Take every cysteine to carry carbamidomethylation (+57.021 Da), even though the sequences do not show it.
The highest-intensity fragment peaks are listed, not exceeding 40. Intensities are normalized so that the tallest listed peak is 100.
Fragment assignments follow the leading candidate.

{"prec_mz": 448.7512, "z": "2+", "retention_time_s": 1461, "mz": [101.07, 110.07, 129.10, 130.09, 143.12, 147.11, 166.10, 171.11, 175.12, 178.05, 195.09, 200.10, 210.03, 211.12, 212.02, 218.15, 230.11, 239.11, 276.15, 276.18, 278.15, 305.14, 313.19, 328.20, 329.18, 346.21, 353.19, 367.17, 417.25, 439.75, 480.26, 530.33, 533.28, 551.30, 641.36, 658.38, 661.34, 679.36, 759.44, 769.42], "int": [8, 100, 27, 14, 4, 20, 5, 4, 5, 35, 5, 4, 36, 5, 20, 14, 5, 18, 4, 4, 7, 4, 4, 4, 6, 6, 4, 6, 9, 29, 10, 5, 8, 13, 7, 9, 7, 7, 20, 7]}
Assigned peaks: imm(Q) = 101.07; imm(H) = 110.07; y1-H2O = 129.10; y1-NH3 = 130.09; y1 = 147.11; internal AQ = 200.10; a2 = 211.12; y2 = 218.15; internal TQ = 230.11; b2 = 239.11; b5^2+ = 276.15; internal QIA = 313.19; y3-H2O = 328.20; y3-NH3 = 329.18; y3 = 346.21; b3 = 367.17; y4 = 417.25; precursor-H2O^2+ = 439.75; b4 = 480.26; y5 = 530.33; b5-H2O = 533.28; b5 = 551.30; y6-NH3 = 641.36; y6 = 658.38; b6-H2O = 661.34; b6 = 679.36; y7 = 759.44
Putative peptide: HTQIAQAK (50%); HTQLAQAK (50%)
Observed mass: 895.488 Da

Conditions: Proteolysis: trypsin. Fragmentation by HCD; spectra measured on Q Exactive.